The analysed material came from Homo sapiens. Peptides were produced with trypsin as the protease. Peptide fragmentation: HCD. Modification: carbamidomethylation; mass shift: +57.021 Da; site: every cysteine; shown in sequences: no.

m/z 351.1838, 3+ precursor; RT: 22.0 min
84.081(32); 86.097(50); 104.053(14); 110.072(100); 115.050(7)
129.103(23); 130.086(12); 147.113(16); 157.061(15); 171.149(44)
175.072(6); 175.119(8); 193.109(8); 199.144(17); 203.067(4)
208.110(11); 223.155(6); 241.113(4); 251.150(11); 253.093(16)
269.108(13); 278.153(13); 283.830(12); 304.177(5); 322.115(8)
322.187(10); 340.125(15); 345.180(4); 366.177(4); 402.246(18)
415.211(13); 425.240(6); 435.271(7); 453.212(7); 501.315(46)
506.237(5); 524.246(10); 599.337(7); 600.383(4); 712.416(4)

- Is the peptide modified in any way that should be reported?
  None to report.

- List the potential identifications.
  SDHLALHMK
Conf.: 99%

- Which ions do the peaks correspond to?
  147.113 y1 | 278.153 y2 | 415.211 y3 | 208.110 y3++ | 599.337 y5 | 712.416 y6 | 425.240 y7++ | 283.830 y7+++ | 203.067 b2 | 340.125 b3 | 453.212 b4 | 524.246 b5 | 129.103 y1-H2O | 130.086 y1-NH3 | 322.115 b3-H2O | 506.237 b5-H2O | 175.072 a2 | 345.180 p-H2O+++ | 223.155 HL-CO internal | 241.113 HM-CO internal | 251.150 HL internal | 253.093 DH internal | 269.108 HM internal | 322.187 HLA internal | 366.177 DHL internal | 435.271 HLAL internal | 84.081 immonium K-NH3 | 86.097 immonium L/I | 104.053 immonium M | 110.072 immonium H